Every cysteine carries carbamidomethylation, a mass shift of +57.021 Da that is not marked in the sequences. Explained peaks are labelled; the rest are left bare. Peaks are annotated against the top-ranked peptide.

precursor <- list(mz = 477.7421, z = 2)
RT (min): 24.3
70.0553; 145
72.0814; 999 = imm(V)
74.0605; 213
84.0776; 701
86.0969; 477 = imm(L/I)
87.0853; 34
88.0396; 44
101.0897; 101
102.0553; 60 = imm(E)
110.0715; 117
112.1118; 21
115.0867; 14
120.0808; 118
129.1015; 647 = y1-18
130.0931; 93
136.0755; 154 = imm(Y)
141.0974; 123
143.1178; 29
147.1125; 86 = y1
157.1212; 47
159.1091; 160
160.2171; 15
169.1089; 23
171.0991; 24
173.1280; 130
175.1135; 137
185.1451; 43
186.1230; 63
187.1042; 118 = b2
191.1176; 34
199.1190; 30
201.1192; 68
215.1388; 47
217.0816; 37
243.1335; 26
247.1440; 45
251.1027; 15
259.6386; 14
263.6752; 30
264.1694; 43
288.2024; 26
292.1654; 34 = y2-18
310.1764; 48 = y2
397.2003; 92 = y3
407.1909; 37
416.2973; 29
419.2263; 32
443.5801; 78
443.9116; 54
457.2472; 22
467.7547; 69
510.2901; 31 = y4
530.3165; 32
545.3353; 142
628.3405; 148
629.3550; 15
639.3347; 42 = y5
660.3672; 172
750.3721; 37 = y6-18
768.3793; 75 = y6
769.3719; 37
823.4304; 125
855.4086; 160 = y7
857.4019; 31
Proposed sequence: VSEEISYK
Estimated confidence: 99%
Formula: C42H67N9O16
Calculated monoisotopic mass: 953.4706 Da
Precursor mass error: -1.0 ppm
Bond coverage: 7 of 7
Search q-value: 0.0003
Measured neutral mass: 953.470 Da

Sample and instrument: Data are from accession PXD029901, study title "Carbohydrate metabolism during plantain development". organism=Musa AAB Group. Fruit pulp proteomes of two plantain banana cultivars were followed from bunch emergence to maturity to study starch and sugar synthesis and breakdown. Five plants per cultivar were sampled repeatedly, one fruit per plant, at successive weeks after bunch emergence (6 to 12 weeks analysed by proteomics), combined with metabolite quantification and flux modelling. Lyophilized fruit pulp; phenol extraction with ammonium acetate precipitation; 20 µg protein trypsin digested, C18 spin column cleanup; Ultimate 3000 UPLC with Q Exactive Orbitrap; label-free quantification in Progenesis with Mascot search. Experimental condition: material: fruit pulp; extract: phenol extraction, ammonium acetate precipitation, tryptic digest. Proteolysis: trypsin. Spectra were acquired on Q Exactive.